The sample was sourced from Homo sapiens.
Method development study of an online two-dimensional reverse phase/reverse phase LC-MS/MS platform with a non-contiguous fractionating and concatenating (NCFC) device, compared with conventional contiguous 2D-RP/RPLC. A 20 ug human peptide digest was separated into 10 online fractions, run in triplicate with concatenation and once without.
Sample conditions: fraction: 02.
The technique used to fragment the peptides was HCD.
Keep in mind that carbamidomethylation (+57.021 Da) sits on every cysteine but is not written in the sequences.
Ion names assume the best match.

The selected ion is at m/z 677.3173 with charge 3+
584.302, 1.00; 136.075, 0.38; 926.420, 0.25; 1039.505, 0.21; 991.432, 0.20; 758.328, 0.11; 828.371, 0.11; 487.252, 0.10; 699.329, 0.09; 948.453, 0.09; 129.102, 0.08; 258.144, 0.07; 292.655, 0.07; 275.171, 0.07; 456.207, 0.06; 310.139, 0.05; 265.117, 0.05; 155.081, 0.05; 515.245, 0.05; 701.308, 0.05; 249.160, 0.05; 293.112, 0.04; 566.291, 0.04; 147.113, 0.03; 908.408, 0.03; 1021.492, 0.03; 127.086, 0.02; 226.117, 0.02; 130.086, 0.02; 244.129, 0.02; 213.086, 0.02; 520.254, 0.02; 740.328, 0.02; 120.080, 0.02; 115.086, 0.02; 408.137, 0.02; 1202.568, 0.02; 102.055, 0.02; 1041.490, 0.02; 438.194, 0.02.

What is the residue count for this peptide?
Residue count: 19.

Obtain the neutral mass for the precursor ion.
Neutral mass: 2028.930 Da; formula: (m/z − 1.00728) × 3.

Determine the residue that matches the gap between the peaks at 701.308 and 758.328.
Difference 57.020, in line with glycine (G) (residue mass 57.021).

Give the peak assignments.
102.055 = E immonium, 127.086 = int. GP-CO, 129.102 = y1-H2O, 130.086 = y1-NH3, 136.075 = Y immonium, 147.113 = y1, 155.081 = int. GP, 213.086 = int. DP, 226.117 = b2-H2O, 244.129 = b2, 258.144 = y2-NH3, 265.117 = int. YE-CO, 275.171 = y2, 292.655 = y5^2, 293.112 = int. YE, 310.139 = int. DPP, 408.137 = int. YED, 438.194 = int. PPDQ, 487.252 = y4, 515.245 = b5, 520.254 = b11^2, 566.291 = y5-H2O, 584.302 = y5, 699.329 = y6, 701.308 = b7, 758.328 = b8, 828.371 = y7, 908.408 = b10-H2O, 926.420 = b10, 991.432 = y8, 1021.492 = b11-H2O, 1039.505 = b11, 1202.568 = b12

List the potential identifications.
1) DKEAAGEGPALYEDPPDQK (prob. 99%)

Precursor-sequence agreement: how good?
Compared with the calculated m/z (677.3165), the error amounts to +1.2 ppm.

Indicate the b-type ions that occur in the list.
b2, b5, b7, b8, b10, b11 and b12.

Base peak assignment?
m/z 584.302 is y5: the last 5 residues (PPDQK), charge 1+.